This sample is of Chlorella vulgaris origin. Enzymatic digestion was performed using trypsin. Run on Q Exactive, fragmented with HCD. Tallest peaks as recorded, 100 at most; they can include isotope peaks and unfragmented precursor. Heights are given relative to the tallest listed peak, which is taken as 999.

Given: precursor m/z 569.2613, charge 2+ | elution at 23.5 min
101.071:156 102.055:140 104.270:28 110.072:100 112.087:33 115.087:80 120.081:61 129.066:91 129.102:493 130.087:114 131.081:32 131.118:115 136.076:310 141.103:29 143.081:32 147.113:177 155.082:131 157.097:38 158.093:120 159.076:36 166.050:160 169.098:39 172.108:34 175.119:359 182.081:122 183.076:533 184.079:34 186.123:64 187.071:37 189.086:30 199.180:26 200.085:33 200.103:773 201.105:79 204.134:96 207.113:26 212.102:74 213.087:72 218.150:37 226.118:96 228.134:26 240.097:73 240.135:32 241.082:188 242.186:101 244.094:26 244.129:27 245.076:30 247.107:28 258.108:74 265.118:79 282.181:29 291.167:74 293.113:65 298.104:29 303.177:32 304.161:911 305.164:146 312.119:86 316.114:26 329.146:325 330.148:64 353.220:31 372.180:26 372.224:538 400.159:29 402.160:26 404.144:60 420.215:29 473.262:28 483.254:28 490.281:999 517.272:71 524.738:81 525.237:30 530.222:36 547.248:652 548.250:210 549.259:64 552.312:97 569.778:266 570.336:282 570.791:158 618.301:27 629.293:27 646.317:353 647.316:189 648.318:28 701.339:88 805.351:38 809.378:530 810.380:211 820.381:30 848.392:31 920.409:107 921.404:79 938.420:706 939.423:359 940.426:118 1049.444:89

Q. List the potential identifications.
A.
1) AQEYVGADER: very high

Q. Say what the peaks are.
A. 175.119 (y1); 304.161 (y2); 547.248 (y5); 646.317 (y6); 809.378 (y7); 938.420 (y8); 200.103 (b2); 329.146 (b3); 158.093 (y1-NH3); 402.160 (y3-NH3); 530.222 (y5-NH3); 265.118 (y5-H2O++); 629.293 (y6-NH3); 920.409 (y8-H2O); 1049.444 (y9-NH3); 524.738 (y9-H2O++); 183.076 (b2-NH3); 312.119 (b3-NH3); 172.108 (a2); 129.066 (int. GA); 129.102 (int. VG-CO); 157.097 (int. VG); 159.076 (int. AD-CO); 187.071 (int. AD); 228.134 (int. VGA); 240.097 (int. QE-H2O); 244.094 (int. GAD); 245.076 (int. DE); 258.108 (int. QE); 293.113 (int. EY); 298.104 (int. ADE-H2O); 316.114 (int. ADE); 101.071 (imm. Q); 102.055 (imm. E); 112.087 (imm. R-NH3); 136.076 (imm. Y); 184.079 (b2-NH3 M+1); 201.105 (b2 M+1); 305.164 (y2 M+1); 330.148 (b3 M+1); 525.237 (y9-H2O++ M+1); 548.250 (y5 M+1); 549.259 (y5 M+2); 647.316 (y6 M+1); 648.318 (y6 M+2); 810.380 (y7 M+1); 939.423 (y8 M+1); 940.426 (y8 M+2)